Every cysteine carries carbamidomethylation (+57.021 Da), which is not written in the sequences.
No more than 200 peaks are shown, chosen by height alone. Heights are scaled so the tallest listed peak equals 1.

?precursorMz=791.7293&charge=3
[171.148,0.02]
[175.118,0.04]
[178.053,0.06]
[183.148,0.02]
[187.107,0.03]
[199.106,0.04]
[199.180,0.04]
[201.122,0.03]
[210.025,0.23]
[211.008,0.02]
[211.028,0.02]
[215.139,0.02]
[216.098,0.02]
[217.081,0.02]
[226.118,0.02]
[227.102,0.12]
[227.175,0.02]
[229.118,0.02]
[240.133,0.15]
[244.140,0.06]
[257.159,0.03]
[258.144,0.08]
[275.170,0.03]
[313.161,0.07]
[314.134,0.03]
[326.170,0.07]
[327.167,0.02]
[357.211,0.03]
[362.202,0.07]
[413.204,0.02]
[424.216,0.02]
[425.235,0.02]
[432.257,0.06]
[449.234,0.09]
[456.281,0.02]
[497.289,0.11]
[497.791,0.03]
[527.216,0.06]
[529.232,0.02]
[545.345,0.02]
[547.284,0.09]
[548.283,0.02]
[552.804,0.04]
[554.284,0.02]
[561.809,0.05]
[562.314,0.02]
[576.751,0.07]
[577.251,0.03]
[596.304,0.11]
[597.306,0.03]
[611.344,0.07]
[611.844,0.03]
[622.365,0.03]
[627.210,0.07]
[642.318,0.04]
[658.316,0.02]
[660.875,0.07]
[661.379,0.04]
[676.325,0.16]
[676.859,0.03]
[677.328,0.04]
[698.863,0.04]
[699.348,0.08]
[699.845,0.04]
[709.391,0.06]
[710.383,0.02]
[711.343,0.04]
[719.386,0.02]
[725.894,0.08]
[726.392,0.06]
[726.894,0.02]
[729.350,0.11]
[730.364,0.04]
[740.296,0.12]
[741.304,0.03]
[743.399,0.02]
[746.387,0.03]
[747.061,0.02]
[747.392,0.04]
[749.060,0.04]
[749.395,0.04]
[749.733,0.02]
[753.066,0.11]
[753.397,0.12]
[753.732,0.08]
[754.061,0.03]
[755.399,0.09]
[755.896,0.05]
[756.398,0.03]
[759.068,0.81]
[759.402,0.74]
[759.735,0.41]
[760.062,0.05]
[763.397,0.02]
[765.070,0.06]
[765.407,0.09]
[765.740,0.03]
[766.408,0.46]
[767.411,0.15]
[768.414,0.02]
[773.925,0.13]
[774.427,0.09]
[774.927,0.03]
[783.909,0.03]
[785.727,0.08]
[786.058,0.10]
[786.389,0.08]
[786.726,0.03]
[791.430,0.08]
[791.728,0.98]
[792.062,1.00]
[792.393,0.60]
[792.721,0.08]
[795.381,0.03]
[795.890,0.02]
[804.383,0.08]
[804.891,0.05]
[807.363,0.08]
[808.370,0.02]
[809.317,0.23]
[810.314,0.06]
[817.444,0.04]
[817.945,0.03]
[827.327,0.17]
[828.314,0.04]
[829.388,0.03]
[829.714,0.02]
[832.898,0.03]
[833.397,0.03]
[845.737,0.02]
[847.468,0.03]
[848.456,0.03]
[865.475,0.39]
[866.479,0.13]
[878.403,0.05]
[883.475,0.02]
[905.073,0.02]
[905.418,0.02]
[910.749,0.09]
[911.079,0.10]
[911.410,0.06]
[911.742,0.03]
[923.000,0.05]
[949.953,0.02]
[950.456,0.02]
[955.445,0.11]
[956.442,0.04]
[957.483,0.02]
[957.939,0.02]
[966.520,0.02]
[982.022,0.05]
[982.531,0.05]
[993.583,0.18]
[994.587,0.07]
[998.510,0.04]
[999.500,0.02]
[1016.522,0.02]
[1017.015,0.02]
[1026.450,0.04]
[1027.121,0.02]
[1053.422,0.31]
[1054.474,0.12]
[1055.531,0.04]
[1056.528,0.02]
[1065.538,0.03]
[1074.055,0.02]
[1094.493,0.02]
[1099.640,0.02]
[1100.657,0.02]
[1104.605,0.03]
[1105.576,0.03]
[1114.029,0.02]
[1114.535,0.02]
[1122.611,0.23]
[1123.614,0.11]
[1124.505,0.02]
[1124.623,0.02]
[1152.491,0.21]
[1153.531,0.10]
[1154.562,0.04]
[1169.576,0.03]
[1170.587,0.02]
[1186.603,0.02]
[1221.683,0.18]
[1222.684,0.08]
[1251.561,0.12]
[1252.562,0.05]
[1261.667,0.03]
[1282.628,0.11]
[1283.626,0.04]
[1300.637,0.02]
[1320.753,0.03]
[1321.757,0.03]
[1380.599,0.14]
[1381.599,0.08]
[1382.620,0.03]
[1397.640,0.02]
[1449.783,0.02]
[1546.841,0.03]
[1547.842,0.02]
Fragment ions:
792.062: precursor^3+ 13C
791.728: precursor^3+
759.068: precursor-H3PO4^3+
759.402: precursor-H3PO4^3+ 13C
792.393: precursor^3+ 13C2
766.408: y7
759.735: precursor-H3PO4^3+ 13C2
865.475: y8
1053.422: b9
809.317: b7-H2O
1122.611: y10
1152.491: b10
1221.683: y11
827.327: b7
767.411: y7 13C
1380.599: b12
866.479: y8 13C
773.925: y14^2+
1251.561: b11
740.296: b6
227.102: internal PE
497.289: y9^2+
955.445: b9-H3PO4
1282.628: b12-H3PO4
596.304: y5
729.350: b7-H3PO4
1123.614: y10 13C
786.058: precursor-H2O^3+ 13C
449.234: y4
774.427: y14^2+ 13C
755.399: b14-H3PO4^2+
1222.684: y11 13C
804.383: b14^2+
792.721: precursor^3+ 13C3
258.144: y2-NH3
1381.599: b12 13C
786.389: precursor-H2O^3+ 13C2
785.727: precursor-H2O^3+
611.344: y11^2+
576.751: b10^2+
326.170: internal PEV
313.161: b3-H3PO4
362.202: y3
660.875: y12^2+
627.210: b5
244.140: b2
527.216: b9^2+
810.314: b7-H2O 13C
709.391: y6
561.809: y10^2+
755.896: b14-H3PO4^2+ 13C
1252.562: b11 13C
804.891: b14^2+ 13C
760.062: precursor-H3PO4^3+ 13C3
982.022: y18^2+
982.531: y18^2+ 13C
1283.626: b12-H3PO4 13C
661.379: y12^2+ 13C
642.318: b6-H3PO4
730.364: b7-H3PO4 13C
817.444: y15^2+
199.106: internal PE-CO
956.442: b9-H3PO4 13C
552.804: y10-H2O^2+
1104.605: y10-H2O
741.304: b6 13C
257.159: y2-H2O
275.170: y2
795.381: b14-H2O^2+
357.211: internal VEK
611.844: y11^2+ 13C
833.397: b15^2+ 13C
1105.576: y10-NH3
1321.757: y12 13C
786.726: precursor-H2O^3+ 13C3
847.468: y8-H2O
577.251: b10^2+ 13C
314.134: internal SPE
201.122: internal LS
832.898: b15^2+
774.927: y14^2+ 13C2
1320.753: y12
756.398: b14-H3PO4^2+ 13C2
497.791: y9^2+ 13C
597.306: y5 13C
1546.841: y14
783.909: b15-H3PO4^2+
848.456: y8-NH3
1382.620: b12 13C2
817.945: y15^2+ 13C
1547.842: y14 13C
217.081: internal SE
229.118: internal EV
554.284: internal PEVVE
1114.535: b20^2+ 13C
1124.623: y10 13C2
768.414: y7 13C2
1124.505: a10
425.235: internal PEVV
1017.015: y19-H3PO4^2+ 13C
1016.522: y19-H3PO4^2+
1449.783: y13
795.890: b14-H2O^2+ 13C
216.098: internal SQ
456.281: internal VVEK
1114.029: b20^2+
413.204: internal SPEV
529.232: b5-H3PO4
710.383: y6 13C
562.314: y10^2+ 13C
Candidates:
* RSS(ph)SELSPEVVEKVGLFSSQK, 0.80
* RSSS(ph)ELSPEVVEKVGLFSSQK, 0.10
* RS(ph)SSELSPEVVEKVGLFSSQK, 0.10
The peaks do not settle the modification site.
Neutral mass: 2372.166 Da

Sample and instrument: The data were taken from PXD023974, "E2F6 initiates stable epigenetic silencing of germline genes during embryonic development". The sample was obtained from Mus musculus. MS instrument: Q Exactive Plus.